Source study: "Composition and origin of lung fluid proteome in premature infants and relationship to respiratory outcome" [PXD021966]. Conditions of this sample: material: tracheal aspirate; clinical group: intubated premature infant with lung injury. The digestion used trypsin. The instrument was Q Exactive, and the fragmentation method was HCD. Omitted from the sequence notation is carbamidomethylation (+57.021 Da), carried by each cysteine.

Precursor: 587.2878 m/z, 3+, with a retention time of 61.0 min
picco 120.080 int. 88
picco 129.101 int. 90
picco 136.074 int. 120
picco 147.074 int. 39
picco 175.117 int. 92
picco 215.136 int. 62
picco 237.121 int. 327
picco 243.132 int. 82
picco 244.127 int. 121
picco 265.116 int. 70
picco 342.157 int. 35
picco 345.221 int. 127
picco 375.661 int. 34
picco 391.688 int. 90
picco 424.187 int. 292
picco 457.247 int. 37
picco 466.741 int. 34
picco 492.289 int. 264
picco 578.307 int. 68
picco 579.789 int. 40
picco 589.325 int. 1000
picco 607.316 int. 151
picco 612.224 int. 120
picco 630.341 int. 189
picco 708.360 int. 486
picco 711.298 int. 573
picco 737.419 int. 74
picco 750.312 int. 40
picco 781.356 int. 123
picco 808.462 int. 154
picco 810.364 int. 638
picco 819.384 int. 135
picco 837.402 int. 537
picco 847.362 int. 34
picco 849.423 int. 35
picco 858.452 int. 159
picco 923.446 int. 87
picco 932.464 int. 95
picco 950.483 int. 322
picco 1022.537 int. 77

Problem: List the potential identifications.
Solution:
1. SQHGSDVVIETDFGLR [99%]

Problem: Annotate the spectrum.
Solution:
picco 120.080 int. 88 [Imm-F]
picco 129.101 int. 90 [?]
picco 136.074 int. 120 [?]
picco 147.074 int. 39 [?]
picco 175.117 int. 92 [y1]
picco 215.136 int. 62 [internal IE-CO]
picco 237.121 int. 327 [?]
picco 243.132 int. 82 [internal IE]
picco 244.127 int. 121 [?]
picco 265.116 int. 70 [?]
picco 342.157 int. 35 [?]
picco 345.221 int. 127 [y3]
picco 375.661 int. 34 [?]
picco 391.688 int. 90 [?]
picco 424.187 int. 292 [?]
picco 457.247 int. 37 [?]
picco 466.741 int. 34 [y8-H2O++]
picco 492.289 int. 264 [y4]
picco 578.307 int. 68 [?]
picco 579.789 int. 40 [?]
picco 589.325 int. 1000 [?]
picco 607.316 int. 151 [y5]
picco 612.224 int. 120 [?]
picco 630.341 int. 189 [?]
picco 708.360 int. 486 [y6]
picco 711.298 int. 573 [b7]
picco 737.419 int. 74 [?]
picco 750.312 int. 40 [?]
picco 781.356 int. 123 [?]
picco 808.462 int. 154 [?]
picco 810.364 int. 638 [b8]
picco 819.384 int. 135 [y7-H2O]
picco 837.402 int. 537 [y7]
picco 847.362 int. 34 [?]
picco 849.423 int. 35 [?]
picco 858.452 int. 159 [?]
picco 923.446 int. 87 [b9]
picco 932.464 int. 95 [?]
picco 950.483 int. 322 [y8]
picco 1022.537 int. 77 [?]

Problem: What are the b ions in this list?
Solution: b7, b8 and b9.

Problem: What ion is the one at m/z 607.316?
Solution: Peak m/z 607.316 -> y5: the last 5 residues (DFGLR), charge 1+.

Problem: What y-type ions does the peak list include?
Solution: y1, y3, y4, y5, y6, y7 and y8.